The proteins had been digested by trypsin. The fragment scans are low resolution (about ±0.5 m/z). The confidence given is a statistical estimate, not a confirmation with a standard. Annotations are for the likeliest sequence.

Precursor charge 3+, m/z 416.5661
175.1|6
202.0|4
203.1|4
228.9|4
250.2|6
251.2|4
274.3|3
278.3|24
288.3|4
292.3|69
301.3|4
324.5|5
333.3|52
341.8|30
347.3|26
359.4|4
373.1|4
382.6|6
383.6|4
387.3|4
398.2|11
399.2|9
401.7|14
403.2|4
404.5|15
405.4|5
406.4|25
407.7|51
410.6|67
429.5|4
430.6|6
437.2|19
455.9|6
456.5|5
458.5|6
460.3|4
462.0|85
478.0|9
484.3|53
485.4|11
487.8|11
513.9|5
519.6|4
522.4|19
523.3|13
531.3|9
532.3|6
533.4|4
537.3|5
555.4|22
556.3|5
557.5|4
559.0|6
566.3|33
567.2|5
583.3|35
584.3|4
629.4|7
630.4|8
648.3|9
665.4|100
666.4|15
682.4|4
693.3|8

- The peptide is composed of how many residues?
  Residues: 11.

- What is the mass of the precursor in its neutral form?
  Computed: 1246.676 Da. Method: (m/z − 1.00728) × 3.

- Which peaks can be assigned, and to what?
  m/z 175.1: y1 +R
m/z 437.2: y3 +YV
m/z 566.3: y4 +E
m/z 665.4: y5 +V
m/z 333.3: y5^2
m/z 484.3: b5
m/z 583.3: b6 +V
m/z 292.3: b6^2
m/z 682.4: b7 +V
m/z 341.8: b7^2
m/z 406.4: b8^2 +E
m/z 487.8: b9^2 +Y
m/z 648.3: y5-NH3
m/z 410.6: precursor-H2O^3
m/z 485.4: b5 M+1
m/z 567.2: y4 M+1
m/z 584.3: b6 M+1
m/z 666.4: y5 M+1

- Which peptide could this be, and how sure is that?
  RGGNVVVEYVR
Estimated confidence: firm, 99%

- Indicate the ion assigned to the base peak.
  Assignment for m/z 665.4: y5, i.e. the last 5 residues (VEYVR), charge 1+.

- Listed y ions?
  y1, y3, y4 and y5.